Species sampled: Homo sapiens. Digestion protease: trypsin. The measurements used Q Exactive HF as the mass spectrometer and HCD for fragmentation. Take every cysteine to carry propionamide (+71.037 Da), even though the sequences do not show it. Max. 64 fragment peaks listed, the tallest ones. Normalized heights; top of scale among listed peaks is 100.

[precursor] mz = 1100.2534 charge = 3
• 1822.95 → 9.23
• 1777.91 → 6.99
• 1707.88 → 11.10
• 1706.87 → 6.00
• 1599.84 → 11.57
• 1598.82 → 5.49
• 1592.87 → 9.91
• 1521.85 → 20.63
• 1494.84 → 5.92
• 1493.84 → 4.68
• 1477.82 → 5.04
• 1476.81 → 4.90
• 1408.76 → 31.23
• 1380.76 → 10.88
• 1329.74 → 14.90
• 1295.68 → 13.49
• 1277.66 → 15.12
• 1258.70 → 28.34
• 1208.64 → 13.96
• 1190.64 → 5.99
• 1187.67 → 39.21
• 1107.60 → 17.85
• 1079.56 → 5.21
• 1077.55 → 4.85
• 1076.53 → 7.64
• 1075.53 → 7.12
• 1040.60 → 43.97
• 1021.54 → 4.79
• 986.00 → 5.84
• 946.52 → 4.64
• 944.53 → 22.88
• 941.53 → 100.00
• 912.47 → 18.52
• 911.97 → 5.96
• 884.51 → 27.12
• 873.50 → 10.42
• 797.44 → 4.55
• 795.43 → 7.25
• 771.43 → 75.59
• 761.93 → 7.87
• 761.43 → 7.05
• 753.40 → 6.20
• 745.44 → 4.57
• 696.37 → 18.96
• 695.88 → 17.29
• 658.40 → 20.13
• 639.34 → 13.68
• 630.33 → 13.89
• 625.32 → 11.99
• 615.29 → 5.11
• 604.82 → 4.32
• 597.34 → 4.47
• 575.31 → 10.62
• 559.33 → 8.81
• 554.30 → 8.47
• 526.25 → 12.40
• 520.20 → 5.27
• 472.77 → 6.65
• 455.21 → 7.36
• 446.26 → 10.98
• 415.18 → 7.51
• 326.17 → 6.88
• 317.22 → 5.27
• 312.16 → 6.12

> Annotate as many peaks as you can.
y(9) at 941.53 | y(7) at 771.43 | y(10) at 1040.60 | y(11) at 1187.67 | b(13) at 1408.76 | y(12) at 1258.70 | y(8) at 884.51 | b(9) at 944.53 | b(14) at 1521.85 | b(6) at 658.40 | b(13)-NH3^2 at 696.37 | b(10) at 1107.60 | b(13)-H2O^2 at 695.88 | y(24)^2 at 1277.66 | y(13) at 1329.74 | b(11) at 1208.64 | b(12)-H2O^2 at 639.34 | b(12) at 1295.68 | internal PVEEA at 526.25 | internal PVEEAV at 625.32 | y(16)+i at 1707.88 | a(13) at 1380.76 | y(5) at 575.31 | b(8) at 873.50 | b(15) at 1592.87 | b(17) at 1822.95 | b(5) at 559.33 | b(10)^2 at 554.30 | b(14)^2+i at 761.93 | internal IADD at 415.18 | internal PVEE at 455.21 | b(14)^2 at 761.43 | y(17) at 1777.91 | internal PVE at 326.17 | b(9)^2 at 472.77 | y(16) at 1706.87 | b(11)-H2O at 1190.64 | b(17)^2 at 911.97 | a(14)+i at 1494.84 | y(3) at 317.22 | y(14)+i at 1477.82 | y(14) at 1476.81 | a(14) at 1493.84 | b(7) at 745.44 | b(11)^2 at 604.82

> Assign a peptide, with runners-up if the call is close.
RAFALVSQAYTSIIADDFAAFVGLPVEEAVK, probability 0.99

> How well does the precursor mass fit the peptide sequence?
The error is +3.0 ppm relative to the theoretical m/z of 1100.2501.

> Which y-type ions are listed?
y3, y5, y7, y8, y9, y10, y11, y12, y13, y14, y16, y17 and y24.

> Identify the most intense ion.
m/z: 941.53 | Ion: y(9) | Description: the last 9 residues (GLPVEEAVK), charge 1+

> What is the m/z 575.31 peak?
The peak at m/z 575.31 is y(5): the last 5 residues (EEAVK), charge 1+.